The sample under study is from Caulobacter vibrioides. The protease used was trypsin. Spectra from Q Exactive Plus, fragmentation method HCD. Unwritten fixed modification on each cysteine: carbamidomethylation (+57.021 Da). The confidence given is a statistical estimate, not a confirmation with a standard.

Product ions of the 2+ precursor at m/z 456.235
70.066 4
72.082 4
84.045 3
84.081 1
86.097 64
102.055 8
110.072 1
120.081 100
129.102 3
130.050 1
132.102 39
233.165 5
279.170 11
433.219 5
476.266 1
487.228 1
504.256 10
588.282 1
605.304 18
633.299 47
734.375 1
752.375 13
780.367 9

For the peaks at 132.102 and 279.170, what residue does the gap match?
The peaks are 147.068 apart, matching phenylalanine (F) with residue mass 147.068.

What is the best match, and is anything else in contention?
RFEAEFL
Estimated confidence: 0.95

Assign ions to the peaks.
y1 (132.102) | y2 (279.170) | b3 (433.219) | b4 (504.256) | b5 (633.299) | b6 (780.367) | b4-NH3 (487.228) | a5 (605.304) | a6 (752.375) | E-H2O immonium (84.045) | L/I immonium (86.097) | E immonium (102.055) | F immonium (120.081)